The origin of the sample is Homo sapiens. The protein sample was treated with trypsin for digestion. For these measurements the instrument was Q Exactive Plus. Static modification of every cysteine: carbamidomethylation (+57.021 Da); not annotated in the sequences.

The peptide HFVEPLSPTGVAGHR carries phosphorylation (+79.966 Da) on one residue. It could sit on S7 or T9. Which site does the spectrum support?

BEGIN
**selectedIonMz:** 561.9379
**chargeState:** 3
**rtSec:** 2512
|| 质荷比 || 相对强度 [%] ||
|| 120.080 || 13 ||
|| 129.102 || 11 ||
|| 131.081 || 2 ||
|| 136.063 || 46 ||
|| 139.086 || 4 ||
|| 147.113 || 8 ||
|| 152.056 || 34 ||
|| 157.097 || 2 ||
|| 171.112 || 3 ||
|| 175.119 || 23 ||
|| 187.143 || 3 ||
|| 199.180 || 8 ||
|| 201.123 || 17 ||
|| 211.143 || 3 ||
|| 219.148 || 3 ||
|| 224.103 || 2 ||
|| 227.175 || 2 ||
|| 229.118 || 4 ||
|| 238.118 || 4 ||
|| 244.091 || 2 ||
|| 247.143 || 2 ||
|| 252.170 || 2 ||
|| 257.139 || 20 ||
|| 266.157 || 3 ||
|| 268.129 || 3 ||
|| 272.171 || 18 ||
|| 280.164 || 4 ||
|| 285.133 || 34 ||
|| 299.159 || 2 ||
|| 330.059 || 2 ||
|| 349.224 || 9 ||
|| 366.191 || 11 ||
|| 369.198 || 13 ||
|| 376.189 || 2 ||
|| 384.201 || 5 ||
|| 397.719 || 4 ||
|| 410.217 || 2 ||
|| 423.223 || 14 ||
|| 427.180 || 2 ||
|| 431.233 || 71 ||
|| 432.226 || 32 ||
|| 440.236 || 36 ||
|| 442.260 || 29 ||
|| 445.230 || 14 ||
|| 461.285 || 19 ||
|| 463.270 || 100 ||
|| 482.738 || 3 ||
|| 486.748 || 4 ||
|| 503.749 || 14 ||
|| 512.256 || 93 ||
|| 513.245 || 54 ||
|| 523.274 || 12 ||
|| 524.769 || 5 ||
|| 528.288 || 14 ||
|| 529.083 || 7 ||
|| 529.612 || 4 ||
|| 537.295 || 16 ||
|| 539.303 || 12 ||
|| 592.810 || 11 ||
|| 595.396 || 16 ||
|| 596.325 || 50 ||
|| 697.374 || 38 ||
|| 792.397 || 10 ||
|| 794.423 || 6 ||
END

Position of the modification: S7. Written out: HFVEPLS[Phospho]PTGVAGHR. What is seen for y8++ at 397.719, y7 at 697.374 and y8 at 794.423 fits S7 and does not fit T9.

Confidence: 99%
Annotated peaks:
120.08  F immonium
175.12  y1
257.14  a2
285.13  b2
366.19  b3-H2O
369.20  y3
384.20  b3
397.72  y8++
432.23  y9-H3PO4++
440.24  y4
445.23  b8-H3PO4++
513.25  b4
537.30  y11-H3PO4++
539.30  y5
596.33  y6
697.37  y7
792.40  b7-H3PO4
794.42  y8